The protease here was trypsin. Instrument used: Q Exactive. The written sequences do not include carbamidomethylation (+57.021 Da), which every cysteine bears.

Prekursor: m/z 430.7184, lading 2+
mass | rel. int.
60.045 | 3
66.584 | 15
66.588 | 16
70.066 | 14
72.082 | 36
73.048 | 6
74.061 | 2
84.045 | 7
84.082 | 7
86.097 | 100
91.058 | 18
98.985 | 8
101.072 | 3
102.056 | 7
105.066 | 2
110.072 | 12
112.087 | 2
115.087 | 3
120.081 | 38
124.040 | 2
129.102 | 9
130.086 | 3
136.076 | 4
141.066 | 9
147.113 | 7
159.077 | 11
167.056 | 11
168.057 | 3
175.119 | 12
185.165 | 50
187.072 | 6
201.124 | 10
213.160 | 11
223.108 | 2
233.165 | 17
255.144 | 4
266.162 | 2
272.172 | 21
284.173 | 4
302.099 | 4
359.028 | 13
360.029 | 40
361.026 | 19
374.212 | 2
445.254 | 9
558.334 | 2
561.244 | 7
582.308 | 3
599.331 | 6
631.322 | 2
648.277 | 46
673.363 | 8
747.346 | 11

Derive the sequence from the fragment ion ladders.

From precursor m/z 430.7184 and charge 2+, the neutral mass comes to 859.422 Da.

y ions in order from the C-terminus, measured from water plus a proton (19.018):
y1 175.119: +156.101 = R
y2 272.172: +97.053 = P
y4 561.244: +289.072 = a mass that would fit C(+57.02) + E
y5 648.277: +87.033 = S
y6 747.346: +99.069 = V
End of the y ladder to MH+: 113.08 = L/I

So far the sequence reads LVS(289.072 Da)PR, with masses in place of the unread parts. L = Leu or Ile.

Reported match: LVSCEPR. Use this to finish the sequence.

289.072 Da is C[Carbamidomethyl]E, whose residues add up to 289.073.
Calculated mass 859.422 Da; observed 859.422 Da.

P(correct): 98%
Annotation:
y1 175.119
y2 272.172
y4 561.244
y5 648.277
y6 747.346
b2 213.160
y2-NH3 255.144
a2 185.165
immonium S 60.045
immonium P 70.066
immonium V 72.082
immonium E-H2O 84.045
immonium L/I 86.097
immonium E 102.056
immonium R-NH3 112.087